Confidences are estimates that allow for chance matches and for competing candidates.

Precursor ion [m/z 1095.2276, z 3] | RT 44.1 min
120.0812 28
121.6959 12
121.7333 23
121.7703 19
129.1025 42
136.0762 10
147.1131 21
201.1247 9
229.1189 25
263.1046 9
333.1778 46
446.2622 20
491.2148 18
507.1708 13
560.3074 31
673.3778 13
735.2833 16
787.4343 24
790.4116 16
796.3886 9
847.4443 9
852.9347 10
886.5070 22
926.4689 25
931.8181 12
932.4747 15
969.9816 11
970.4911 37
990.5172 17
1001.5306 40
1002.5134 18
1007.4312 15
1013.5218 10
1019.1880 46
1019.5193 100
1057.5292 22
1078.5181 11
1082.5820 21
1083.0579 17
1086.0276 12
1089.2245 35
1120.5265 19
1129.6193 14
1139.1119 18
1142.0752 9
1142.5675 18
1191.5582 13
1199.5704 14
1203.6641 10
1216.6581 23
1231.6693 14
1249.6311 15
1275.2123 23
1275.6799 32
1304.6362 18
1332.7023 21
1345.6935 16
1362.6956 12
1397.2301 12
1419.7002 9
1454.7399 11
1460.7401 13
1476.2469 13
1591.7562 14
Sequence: LDFDEDSGKIALKFLMDESKDVNINIGEK
Posterior probability: 99%
Intensity explained: 77%
From protein: S-layer protein (slp, Q6M088)
Position in protein: 439-467
Protein's organism: Methanococcus maripaludis
Matched peaks:
147.11,y1
333.18,y3
446.26,y4
560.31,y5
673.38,y6
787.43,y7
886.51,y8
1001.53,y9
1129.62,y10
1216.66,y11
1345.69,y12
1460.74,y13
1591.76,y14
796.39,y14^2
852.93,y15^2
926.47,y16^2
990.52,y17^2
1082.58,y19^2
1139.11,y20^2
1231.67,y22^2
1332.70,y24^2
1397.23,y25^2
1454.74,y26^2
1019.19,y27^3
1057.53,y28^3
229.12,b2
491.21,b4
735.28,b6
1007.43,b9
1120.53,b10
1191.56,b11
1304.64,b12
790.41,b14^2
969.98,b17^2
1142.08,b20^2
1199.57,b21^2
1362.70,b24^2
1419.70,b25^2
1476.25,b26^2
129.10,y1-H2O
201.12,a2
1089.22,prec-H2O^3
263.10,int. DF
507.17,int. DFDE
120.08,imm. F
1019.52,y27^3 13C
1142.57,b20^2 13C

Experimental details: The study covers Nitratidesulfovibrio vulgaris str. Hildenborough and Methanococcus maripaludis S2. The sample: treatment: monoculture; material: whole cells; medium: CCMA medium, anaerobic, 37 °C; time: stationary phase. Enzymatic digestion was performed using trypsin. Acquisition: HCD on Orbitrap Exploris 480.